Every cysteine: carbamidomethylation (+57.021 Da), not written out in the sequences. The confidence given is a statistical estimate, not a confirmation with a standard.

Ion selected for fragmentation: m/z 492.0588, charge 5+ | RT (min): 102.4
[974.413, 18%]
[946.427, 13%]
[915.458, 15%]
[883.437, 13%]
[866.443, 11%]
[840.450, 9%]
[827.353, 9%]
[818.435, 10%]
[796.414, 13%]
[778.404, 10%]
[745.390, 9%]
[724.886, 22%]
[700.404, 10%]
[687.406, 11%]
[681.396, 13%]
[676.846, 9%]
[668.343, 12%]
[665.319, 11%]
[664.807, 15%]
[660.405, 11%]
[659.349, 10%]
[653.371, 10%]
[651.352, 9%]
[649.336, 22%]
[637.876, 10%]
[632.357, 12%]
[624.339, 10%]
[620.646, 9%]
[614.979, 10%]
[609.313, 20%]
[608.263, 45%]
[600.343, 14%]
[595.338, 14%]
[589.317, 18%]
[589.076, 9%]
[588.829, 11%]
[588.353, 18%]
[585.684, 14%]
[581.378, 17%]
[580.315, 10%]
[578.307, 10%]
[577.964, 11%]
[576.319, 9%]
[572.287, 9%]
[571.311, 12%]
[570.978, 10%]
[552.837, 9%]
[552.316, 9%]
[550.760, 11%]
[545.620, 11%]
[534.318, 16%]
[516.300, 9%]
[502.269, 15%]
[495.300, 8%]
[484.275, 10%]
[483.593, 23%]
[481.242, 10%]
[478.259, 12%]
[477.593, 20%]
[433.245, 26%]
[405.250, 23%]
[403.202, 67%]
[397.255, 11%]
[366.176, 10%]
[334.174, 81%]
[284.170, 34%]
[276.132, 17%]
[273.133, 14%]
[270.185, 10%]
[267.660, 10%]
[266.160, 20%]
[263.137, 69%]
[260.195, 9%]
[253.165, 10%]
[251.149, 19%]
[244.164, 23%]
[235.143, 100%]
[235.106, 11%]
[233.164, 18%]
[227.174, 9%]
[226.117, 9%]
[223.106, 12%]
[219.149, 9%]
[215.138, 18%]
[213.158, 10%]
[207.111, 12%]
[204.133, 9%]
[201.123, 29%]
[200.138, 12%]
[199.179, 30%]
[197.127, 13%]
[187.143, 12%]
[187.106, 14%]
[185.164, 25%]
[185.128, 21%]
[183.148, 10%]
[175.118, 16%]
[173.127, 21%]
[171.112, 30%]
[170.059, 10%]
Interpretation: YVAVFQNWLRPAGASFDHLHK
Assignment confidence: 0.99
Lower-ranked matches: none
Monoisotopic mass: 2455.2549 Da
Intensity explained: 35%
Backbone bonds with an ion: 13 of 20
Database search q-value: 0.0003
Residues the ladder does not order: Y1-V2, Q6-N7, R10-A14, H20-K21
Assignments: 226.117 internal PAG, 235.143 a2, 263.137 b2, 266.160 y2-H2O, 267.660 y4^2, 284.170 y2, 334.174 b3, 366.176 internal DHL, 397.255 y3, 405.250 a4, 433.245 b4, 483.593 y13^3, 516.300 y4-H2O, 534.318 y4, 545.620 y14^3, 552.316 a5, 580.315 b5, 649.336 y5, 659.349 y12-H2O^2, 668.343 y12^2, 724.886 y13^2, 778.404 y6-H2O, 796.414 y6, 866.443 y15-NH3^2, 883.437 y7

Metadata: The sample: organism: Homo sapiens; material: dental calculus (archaeological). Proteolysis: trypsin. These are HCD spectra acquired on Q Exactive Plus.